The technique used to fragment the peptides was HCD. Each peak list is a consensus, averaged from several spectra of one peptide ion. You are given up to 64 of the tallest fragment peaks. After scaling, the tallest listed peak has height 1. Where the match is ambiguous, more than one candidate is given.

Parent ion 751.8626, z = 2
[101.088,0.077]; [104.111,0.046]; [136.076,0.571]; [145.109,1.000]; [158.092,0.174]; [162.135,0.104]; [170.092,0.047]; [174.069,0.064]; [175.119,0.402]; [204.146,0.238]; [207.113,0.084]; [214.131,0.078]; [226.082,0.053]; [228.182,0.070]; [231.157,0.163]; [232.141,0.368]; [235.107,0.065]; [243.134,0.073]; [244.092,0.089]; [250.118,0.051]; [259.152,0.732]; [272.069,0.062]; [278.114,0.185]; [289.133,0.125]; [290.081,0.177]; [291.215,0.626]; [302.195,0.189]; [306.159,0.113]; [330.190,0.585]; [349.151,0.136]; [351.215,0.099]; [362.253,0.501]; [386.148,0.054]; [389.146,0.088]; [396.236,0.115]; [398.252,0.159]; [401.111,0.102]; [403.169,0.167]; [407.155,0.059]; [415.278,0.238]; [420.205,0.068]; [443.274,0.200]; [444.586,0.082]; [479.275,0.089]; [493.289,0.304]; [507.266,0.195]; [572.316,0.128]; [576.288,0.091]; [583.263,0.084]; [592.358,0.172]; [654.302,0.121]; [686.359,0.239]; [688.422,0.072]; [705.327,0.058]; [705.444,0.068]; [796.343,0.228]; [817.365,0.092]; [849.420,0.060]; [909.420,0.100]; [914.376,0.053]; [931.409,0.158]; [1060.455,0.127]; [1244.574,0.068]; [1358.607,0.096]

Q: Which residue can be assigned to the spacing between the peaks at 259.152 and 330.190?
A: The gap amounts to 71.038; the matching residue is alanine (A) at residue mass 71.037.

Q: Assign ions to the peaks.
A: y1 +R at 175.119 | y2 +M at 306.159 | y3 +N at 420.205 | y4 +Y at 583.263 | y5 +A at 654.302 | y6 +Y at 817.365 | y7 +N at 931.409 | y8 +E at 1060.455 | y10 +AL at 1244.574 | b1 +[iTRAQ4plex]-N at 259.152 | b2 +A at 330.190 | b3 +L at 443.274 | b4 +E at 572.316 | b5 +N at 686.359 | b6 +Y at 849.420 | y1-NH3 at 158.092 | y2-NH3 at 289.133 | y7-NH3 at 914.376 | a1 at 231.157 | a2 at 302.195 | a3 at 415.278 | int. YA-CO at 207.113 | int. EN-H2O at 226.082 | int. YA at 235.107 | int. LE at 243.134 | int. EN at 244.092 | int. NY-CO at 250.118 | int. NY at 278.114 | int. NYA at 349.151 | int. ENY-H2O at 389.146 | int. ENY at 407.155 | imm Y at 136.076 | cleaved tag at 145.109

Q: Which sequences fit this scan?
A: [iTRAQ4plex]-NALENYAYNMR
Certainty: 99%
Other candidates: n/a